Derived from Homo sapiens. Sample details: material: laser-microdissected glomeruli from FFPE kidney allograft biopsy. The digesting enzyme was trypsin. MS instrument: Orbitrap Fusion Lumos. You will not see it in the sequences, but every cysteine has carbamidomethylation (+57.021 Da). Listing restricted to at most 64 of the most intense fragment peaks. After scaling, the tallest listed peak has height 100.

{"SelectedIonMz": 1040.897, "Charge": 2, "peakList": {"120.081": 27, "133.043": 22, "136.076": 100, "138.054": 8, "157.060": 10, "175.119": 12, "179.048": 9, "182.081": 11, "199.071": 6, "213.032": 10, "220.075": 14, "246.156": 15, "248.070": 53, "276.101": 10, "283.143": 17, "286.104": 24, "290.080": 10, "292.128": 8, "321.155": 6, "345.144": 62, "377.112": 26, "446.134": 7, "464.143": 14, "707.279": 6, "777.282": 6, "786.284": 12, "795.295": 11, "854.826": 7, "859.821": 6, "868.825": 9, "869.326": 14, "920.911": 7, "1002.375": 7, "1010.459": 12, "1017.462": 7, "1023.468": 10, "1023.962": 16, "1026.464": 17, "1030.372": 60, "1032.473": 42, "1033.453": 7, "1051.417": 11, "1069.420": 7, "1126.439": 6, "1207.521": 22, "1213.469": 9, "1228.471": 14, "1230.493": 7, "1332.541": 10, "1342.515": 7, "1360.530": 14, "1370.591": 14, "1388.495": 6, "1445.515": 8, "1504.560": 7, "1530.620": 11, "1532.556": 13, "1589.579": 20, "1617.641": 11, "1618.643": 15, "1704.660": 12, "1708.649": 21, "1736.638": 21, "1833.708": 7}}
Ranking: {"SCQ(deam)SSCYRPTCGSGFYY": 0.99}
Modifications: deamidation on Q3 | Formula: C87H121N23O31S3 | Theoretical neutral mass: 2079.7761 Da | Cleavages seen: 14 of 16 | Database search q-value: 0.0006 | Precursor neutral mass: 2079.779 Da | Residues whose order the peaks leave open: S1-C2, P9-T10
Fragment matches: 182.081: y1, 345.144: y2, 1051.417: y9, 1207.521: y10, 1370.591: y11, 1530.620: y12, 1617.641: y13, 1704.660: y14, 1833.708: y15, 248.070: b2, 377.112: b3, 464.143: b4, 1030.372: b8, 1228.471: b10, 1388.495: b11, 1445.515: b12, 1532.556: b13, 1589.579: b14, 795.295: b14(2+), 1736.638: b15, 868.825: b15(2+), 446.134: b4-H2O, 786.284: b14-H2O(2+), 859.821: b15-H2O(2+), 220.075: a2, 1002.375: a8, 1504.560: a13, 1708.649: a15, 290.080: internal CQ(deam), 292.128: internal SGF, 120.081: Imm-F, 133.043: Imm-C(cam), 136.076: Imm-Y, 869.326: b15(2+) iso1, 1618.643: y13 iso1